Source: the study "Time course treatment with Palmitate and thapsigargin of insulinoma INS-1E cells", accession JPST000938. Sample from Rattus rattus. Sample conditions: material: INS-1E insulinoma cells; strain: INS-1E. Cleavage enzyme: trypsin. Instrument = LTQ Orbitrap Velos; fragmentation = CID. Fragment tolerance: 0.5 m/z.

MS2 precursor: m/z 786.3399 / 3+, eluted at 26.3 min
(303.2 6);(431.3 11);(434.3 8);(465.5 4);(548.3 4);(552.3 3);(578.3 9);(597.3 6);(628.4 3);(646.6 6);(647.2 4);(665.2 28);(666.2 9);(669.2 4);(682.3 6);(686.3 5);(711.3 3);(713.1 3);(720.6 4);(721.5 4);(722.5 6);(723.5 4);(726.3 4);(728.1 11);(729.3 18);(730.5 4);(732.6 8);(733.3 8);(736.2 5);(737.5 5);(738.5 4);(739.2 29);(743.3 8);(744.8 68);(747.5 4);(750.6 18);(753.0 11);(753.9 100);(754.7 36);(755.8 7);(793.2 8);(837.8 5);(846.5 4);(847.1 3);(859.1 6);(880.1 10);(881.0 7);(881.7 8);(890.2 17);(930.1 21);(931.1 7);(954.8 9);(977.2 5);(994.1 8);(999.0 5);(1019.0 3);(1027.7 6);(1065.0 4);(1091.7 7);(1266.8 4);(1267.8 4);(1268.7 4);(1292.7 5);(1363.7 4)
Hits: unknown
Precursor neutral mass: 2355.998 Da